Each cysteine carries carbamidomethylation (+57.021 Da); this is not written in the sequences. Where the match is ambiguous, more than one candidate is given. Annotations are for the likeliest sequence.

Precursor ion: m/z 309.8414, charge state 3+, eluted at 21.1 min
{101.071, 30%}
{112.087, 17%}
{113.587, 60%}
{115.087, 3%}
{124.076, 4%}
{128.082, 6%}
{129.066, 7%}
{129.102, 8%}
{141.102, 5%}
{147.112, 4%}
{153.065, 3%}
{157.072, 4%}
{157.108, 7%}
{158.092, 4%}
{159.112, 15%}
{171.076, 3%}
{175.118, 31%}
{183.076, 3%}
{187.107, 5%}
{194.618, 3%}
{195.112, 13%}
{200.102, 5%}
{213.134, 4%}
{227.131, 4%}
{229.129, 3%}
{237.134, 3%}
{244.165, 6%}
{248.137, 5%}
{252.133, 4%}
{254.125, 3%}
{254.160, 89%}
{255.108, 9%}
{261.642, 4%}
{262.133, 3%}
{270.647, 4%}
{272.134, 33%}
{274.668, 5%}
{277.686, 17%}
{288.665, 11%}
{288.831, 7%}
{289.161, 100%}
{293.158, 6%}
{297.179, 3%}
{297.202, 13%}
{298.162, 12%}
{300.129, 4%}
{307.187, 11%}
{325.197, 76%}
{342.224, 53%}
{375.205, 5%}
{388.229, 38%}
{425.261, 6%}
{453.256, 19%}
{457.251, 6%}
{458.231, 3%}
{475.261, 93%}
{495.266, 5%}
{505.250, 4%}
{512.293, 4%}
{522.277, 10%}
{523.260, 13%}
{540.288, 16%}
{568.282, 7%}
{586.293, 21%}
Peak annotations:
175.118 y1
289.161 y2
388.229 y3
194.618 y3++
475.261 y4
254.160 b2
325.197 b3
453.256 b4
227.131 b4++
540.288 b5
270.647 b5++
157.108 y1-H2O
158.092 y1-NH3
272.134 y2-NH3
457.251 y4-H2O
458.231 y4-NH3
229.129 y4-H2O++
586.293 y5-NH3
293.158 y5-H2O++
237.134 b2-NH3
307.187 b3-H2O
522.277 b5-H2O
523.260 b5-NH3
261.642 b5-H2O++
262.133 b5-NH3++
297.202 a3
425.261 a4
512.293 a5
159.112 internal SV-CO
187.107 internal SV
200.102 internal AQ
101.071 immonium Q
112.087 immonium R-NH3
Putative peptide: RPAQSVNR 99%
Molecular formula: C37H66N16O12
Theoretical neutral mass: 926.5046 Da
Error: -2.4 ppm
Backbone bonds with an ion: 6 of 7
Source protein: THO complex subunit 4 (ALYREF, Q86V81)
Residues whose order the peaks leave open: R1-P2

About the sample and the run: Source organism: Homo sapiens. enzyme=trypsin. The technique used to fragment the peptides was HCD.